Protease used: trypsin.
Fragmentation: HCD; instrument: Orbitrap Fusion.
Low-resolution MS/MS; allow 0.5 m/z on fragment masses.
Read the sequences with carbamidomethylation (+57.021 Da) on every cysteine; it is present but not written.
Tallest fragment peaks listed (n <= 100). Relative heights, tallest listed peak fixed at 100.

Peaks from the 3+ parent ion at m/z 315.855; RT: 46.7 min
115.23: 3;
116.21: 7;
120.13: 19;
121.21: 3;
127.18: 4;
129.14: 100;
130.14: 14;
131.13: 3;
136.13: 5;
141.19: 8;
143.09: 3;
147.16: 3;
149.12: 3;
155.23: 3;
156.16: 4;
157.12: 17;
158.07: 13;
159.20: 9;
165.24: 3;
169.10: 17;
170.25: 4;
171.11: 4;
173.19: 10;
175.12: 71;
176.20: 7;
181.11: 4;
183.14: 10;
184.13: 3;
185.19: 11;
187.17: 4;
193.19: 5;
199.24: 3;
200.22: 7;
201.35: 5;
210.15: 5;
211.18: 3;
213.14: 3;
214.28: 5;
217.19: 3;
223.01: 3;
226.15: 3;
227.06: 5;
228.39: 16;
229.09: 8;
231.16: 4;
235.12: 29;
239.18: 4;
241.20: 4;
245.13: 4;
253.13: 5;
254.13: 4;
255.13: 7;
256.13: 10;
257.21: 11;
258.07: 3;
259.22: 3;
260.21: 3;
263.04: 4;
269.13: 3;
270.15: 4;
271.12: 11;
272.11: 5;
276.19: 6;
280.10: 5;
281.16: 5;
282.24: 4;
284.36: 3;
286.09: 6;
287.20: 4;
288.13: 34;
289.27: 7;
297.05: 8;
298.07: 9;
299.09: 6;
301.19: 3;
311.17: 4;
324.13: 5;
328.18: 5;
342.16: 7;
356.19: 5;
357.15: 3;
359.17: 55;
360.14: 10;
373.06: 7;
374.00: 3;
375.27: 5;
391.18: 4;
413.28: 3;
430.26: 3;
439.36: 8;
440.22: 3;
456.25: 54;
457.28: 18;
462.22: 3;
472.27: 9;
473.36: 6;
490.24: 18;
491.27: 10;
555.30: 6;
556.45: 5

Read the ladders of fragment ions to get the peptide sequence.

For the precursor at m/z 315.855 in charge state 3+, the neutral mass is 944.543 Da.

Beginning at water plus a proton (19.018), read the y ions from the C-terminus:
y1 175.12: +156.10 = R
y2 288.13: +113.01 = L/I
y3 359.17: +71.04 = A
y4 456.25: +97.08 = P
y5 555.30: +99.05 = V
Subtracting the last y ion from MH+: 390.25 = an unread stretch

b series, read from the N-terminus, beginning at a proton (1.007):
b2 263.04: +262.03 = a gap that may be D + F, or D + M(+15.99), or M + M, or V + Y (this step gives no order)
b3 391.18: +128.14 = K/Q
b4 490.24: +99.06 = V

These steps get as far as [262.03 Da](K/Q)VPALR, leaving the gaps open. Mass does not tell L from I, so L stands for either.

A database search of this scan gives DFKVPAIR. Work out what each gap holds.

262.03: DF, 262.095 by calculation
The whole peptide comes to 944.544 Da, against 944.543 measured.

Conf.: very strong, 99%
Peaks accounted for:
| m/z | ion |
|---|---|
| 120.13 | imm. F |
| 157.12 | y(1)-H2O |
| 175.12 | y(1) |
| 235.12 | a(2) |
| 263.04 | b(2) |
| 271.12 | y(2)-NH3 |
| 288.13 | y(2) |
| 359.17 | y(3) |
| 360.14 | y(3) isotope |
| 391.18 | b(3) |
| 456.25 | y(4) |
| 457.28 | y(4) isotope |
| 472.27 | b(4)-H2O |
| 490.24 | b(4) |
| 555.30 | y(5) |